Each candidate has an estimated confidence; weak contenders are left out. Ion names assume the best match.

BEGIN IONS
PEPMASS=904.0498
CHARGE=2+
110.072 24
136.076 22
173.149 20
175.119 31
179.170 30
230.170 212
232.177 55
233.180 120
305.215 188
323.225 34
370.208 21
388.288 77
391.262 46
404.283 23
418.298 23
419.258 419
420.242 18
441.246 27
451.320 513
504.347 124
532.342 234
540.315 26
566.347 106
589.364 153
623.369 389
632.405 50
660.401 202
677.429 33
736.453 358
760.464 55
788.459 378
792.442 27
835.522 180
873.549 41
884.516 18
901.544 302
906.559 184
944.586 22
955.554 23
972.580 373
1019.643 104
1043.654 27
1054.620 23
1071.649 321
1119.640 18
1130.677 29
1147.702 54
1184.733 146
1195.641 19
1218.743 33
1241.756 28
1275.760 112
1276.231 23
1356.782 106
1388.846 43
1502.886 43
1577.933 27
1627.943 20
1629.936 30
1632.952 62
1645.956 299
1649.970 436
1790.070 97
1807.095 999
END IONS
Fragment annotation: 305.215 -> whole tag, 370.208 -> int. IGAQ, 391.262 -> a1, 419.258 -> b1, 451.320 -> y1, 504.347 -> a2, 532.342 -> b2, 566.347 -> y2, 589.364 -> b3, 623.369 -> y3, 632.405 -> a4, 660.401 -> b4, 736.453 -> y4, 760.464 -> a5, 788.459 -> b5, 835.522 -> y5, 873.549 -> a6, 884.516 -> b6-NH3, 901.544 -> b6, 906.559 -> y6, 944.586 -> a7, 955.554 -> b7-NH3, 972.580 -> b7, 1019.643 -> y7, 1043.654 -> a8, 1054.620 -> b8-NH3, 1071.649 -> b8, 1130.677 -> y8-NH3, 1147.702 -> y8, 1184.733 -> b9, 1218.743 -> y9, 1241.756 -> b10, 1275.760 -> y10, 1356.782 -> b11, 1388.846 -> y11, 1807.095 -> precursor
Candidate: [+304.2071]-NIGAQLAVLGDK[+304.2071] 0.99
Molecular formula: C68[13C]14H141N17[15N]4O23
Monoisotopic mass: 1806.0860 Da
Precursor error: -0.5 ppm
Matched intensity: 77%
Cleavages seen: 11 of 11
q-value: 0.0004

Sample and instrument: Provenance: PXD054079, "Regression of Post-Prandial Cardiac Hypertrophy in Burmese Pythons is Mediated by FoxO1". In terms of species, the sample is from Python bivittatus. Sample conditions: material: heart ventricle tissue; mixed: pooled feeding timepoints (TMT multiplex). Proteolytic enzyme: trypsin. Acquisition instrument: Q Exactive HF-X. Fragments with a clear isotope pattern were recalculated as singly charged ions.